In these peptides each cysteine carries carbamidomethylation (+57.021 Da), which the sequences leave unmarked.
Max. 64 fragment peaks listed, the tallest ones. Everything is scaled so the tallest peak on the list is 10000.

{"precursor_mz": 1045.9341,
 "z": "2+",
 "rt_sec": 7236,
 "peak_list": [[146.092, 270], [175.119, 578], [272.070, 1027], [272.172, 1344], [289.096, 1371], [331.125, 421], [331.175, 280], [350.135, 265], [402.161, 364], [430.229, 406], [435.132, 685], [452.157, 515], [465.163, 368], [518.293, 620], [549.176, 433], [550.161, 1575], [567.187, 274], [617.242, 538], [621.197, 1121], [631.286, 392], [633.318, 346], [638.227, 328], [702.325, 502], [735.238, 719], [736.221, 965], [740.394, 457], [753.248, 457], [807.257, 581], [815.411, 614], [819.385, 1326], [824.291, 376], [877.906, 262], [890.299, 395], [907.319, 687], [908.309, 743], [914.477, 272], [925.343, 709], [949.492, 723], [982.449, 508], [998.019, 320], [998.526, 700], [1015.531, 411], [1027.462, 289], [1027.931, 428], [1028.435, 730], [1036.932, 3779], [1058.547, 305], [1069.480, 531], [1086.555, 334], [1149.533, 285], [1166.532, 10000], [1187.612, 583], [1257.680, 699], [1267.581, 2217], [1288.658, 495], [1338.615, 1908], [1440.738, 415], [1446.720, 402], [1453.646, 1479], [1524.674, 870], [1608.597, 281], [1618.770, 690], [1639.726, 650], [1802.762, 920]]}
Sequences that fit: {"QCYDADATPSYGEDTLER": "very high"}
Mods: only the fixed ones; Share of listed intensity explained: 73%; Bonds covered: 13 of 17; Residues the ladder does not order: Q1-C2, G12-E13, T15-E17
What each peak is:
m/z 175.119: y1+
m/z 272.070: b2-NH3+
m/z 289.096: b2+
m/z 350.135: internal YDA
m/z 435.132: b3-NH3+
m/z 452.157: b3+
m/z 465.163: internal YDAD
m/z 518.293: y4+
m/z 549.176: b4-H2O+
m/z 550.161: b4-NH3+
m/z 567.187: b4+
m/z 621.197: b5-NH3+
m/z 633.318: y5+
m/z 638.227: b5+
m/z 735.238: b6-H2O+
m/z 736.221: b6-NH3+
m/z 753.248: b6+
m/z 807.257: b7-NH3+
m/z 819.385: y7+
m/z 824.291: b7+
m/z 907.319: b8-H2O+
m/z 908.309: b8-NH3+
m/z 925.343: b8+
m/z 982.449: y8+
m/z 1036.932: prec-H2O++
m/z 1069.480: y9+
m/z 1166.532: y10+
m/z 1267.581: y11+
m/z 1338.615: y12+
m/z 1453.646: y13+
m/z 1524.674: y14+
m/z 1639.726: y15+
m/z 1802.762: y16+

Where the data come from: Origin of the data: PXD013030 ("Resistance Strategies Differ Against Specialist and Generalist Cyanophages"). Experimental condition: organism: Synechococcus; treatment: cyanophage infection. For digestion, trypsin was used. The measurements used Q Exactive as the mass spectrometer and HCD for fragmentation.